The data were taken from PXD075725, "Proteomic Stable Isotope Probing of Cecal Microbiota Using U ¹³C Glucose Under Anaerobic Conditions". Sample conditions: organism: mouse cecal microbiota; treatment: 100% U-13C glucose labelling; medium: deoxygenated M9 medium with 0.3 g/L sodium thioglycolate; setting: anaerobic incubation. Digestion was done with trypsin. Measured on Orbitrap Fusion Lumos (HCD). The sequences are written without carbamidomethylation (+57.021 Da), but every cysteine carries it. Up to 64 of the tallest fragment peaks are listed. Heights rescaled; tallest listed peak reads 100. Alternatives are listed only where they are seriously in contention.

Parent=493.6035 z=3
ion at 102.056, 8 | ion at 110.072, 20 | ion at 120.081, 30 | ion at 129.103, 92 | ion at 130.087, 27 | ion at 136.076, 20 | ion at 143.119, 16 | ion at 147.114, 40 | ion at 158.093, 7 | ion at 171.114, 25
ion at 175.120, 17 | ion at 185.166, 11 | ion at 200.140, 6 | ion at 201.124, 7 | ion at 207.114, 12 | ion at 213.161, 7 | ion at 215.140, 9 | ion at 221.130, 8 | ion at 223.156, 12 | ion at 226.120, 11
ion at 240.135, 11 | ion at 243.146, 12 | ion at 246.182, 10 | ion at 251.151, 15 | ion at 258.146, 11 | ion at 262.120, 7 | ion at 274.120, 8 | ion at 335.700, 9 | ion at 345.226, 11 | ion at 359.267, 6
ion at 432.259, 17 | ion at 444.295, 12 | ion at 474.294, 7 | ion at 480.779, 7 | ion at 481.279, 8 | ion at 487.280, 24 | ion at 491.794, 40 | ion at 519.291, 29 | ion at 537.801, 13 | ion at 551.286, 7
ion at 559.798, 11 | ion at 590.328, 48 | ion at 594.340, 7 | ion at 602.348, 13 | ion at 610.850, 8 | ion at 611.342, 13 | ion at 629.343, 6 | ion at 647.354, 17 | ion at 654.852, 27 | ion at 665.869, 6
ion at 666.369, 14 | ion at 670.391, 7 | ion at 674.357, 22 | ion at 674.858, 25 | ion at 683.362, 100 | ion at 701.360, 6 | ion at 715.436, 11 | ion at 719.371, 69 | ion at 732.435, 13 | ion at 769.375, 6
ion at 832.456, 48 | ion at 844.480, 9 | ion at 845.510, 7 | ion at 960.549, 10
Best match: IGSFNKIEASSGIR
P(correct): 0.99
Modified residues: none; Matched intensity: 54%; Bond coverage: 12 of 13; Residues whose order the peaks leave open: G12-I13
Peak assignments:
ion at 102.056, 8 E immonium | ion at 110.072, 20 none | ion at 120.081, 30 F immonium | ion at 129.103, 92 none | ion at 130.087, 27 none | ion at 136.076, 20 none | ion at 143.119, 16 a2 | ion at 147.114, 40 none | ion at 158.093, 7 y1-NH3 | ion at 171.114, 25 b2
ion at 175.120, 17 y1 | ion at 185.166, 11 none | ion at 200.140, 6 none | ion at 201.124, 7 none | ion at 207.114, 12 none | ion at 213.161, 7 none | ion at 215.140, 9 none | ion at 221.130, 8 none | ion at 223.156, 12 none | ion at 226.120, 11 none
ion at 240.135, 11 b3-H2O | ion at 243.146, 12 internal NK | ion at 246.182, 10 none | ion at 251.151, 15 none | ion at 258.146, 11 b3 | ion at 262.120, 7 internal FN | ion at 274.120, 8 none | ion at 335.700, 9 none | ion at 345.226, 11 y3 | ion at 359.267, 6 none
ion at 432.259, 17 y4 | ion at 444.295, 12 none | ion at 474.294, 7 none | ion at 480.779, 7 y9^2 | ion at 481.279, 8 y9^2 isotope | ion at 487.280, 24 none | ion at 491.794, 40 none | ion at 519.291, 29 y5 | ion at 537.801, 13 y10^2 | ion at 551.286, 7 none
ion at 559.798, 11 none | ion at 590.328, 48 y6 | ion at 594.340, 7 none | ion at 602.348, 13 none | ion at 610.850, 8 none | ion at 611.342, 13 y11^2 | ion at 629.343, 6 b6-H2O | ion at 647.354, 17 b6 | ion at 654.852, 27 y12^2 | ion at 665.869, 6 none
ion at 666.369, 14 none | ion at 670.391, 7 none | ion at 674.357, 22 y13-H2O^2 | ion at 674.858, 25 y13-H2O^2 isotope | ion at 683.362, 100 y13^2 | ion at 701.360, 6 y7-H2O | ion at 715.436, 11 none | ion at 719.371, 69 y7 | ion at 732.435, 13 none | ion at 769.375, 6 none
ion at 832.456, 48 y8 | ion at 844.480, 9 none | ion at 845.510, 7 none | ion at 960.549, 10 y9
Further peaks fit a co-eluting peptide: KQTFKELQDIVK (3+), giving y1 at 147.114, y2 at 246.182, y3 at 359.267, y4 at 474.294, y6 at 715.436, y7 at 844.480